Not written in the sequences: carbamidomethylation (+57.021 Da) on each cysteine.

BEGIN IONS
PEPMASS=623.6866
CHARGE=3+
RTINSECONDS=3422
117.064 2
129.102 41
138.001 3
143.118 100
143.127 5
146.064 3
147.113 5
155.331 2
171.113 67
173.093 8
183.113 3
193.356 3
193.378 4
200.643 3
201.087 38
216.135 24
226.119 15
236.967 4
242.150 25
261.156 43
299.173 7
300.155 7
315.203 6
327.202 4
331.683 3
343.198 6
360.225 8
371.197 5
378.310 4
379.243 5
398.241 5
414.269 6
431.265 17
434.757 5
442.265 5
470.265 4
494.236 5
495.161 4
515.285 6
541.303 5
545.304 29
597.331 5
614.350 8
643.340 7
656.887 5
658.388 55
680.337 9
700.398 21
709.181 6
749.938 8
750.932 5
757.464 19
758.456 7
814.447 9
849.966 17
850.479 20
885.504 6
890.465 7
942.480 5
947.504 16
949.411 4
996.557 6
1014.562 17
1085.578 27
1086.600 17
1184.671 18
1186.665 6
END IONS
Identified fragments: 129.102 is y1-H2O; 143.118 is a2; 147.113 is y1; 171.113 is b2; 173.093 is int AE-CO; 201.087 is int AE; 216.135 is y4²⁺; 242.150 is b3; 261.156 is y2; 299.173 is int LNA; 300.155 is int AEV; 315.203 is int VSK; 327.202 is int VLN; 343.198 is b7²⁺; 360.225 is y3; 371.197 is b4; 398.241 is int VLNA; 414.269 is int VSKV; 431.265 is y4; 442.265 is a5; 470.265 is b5; 545.304 is y5; 597.331 is b12-H2O²⁺; 656.887 is y12²⁺; 658.388 is y6; 700.398 is y13²⁺; 749.938 is y14²⁺; 757.464 is y7; 814.447 is y15²⁺; 849.966 is y16²⁺; 885.504 is y8; 996.557 is y9-H2O; 1014.562 is y9; 1085.578 is y10; 1184.671 is y11
First choice: GLAEVSKVAEQVLNAVNK (almost certain)
Theoretical neutral mass: 1868.0367 Da | Error: +0.7 ppm | Organism: Homo sapiens | Measured neutral mass: 1868.038 Da

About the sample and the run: organism=Homo sapiens. Enzyme: trypsin. MS2 fragmentation method: HCD.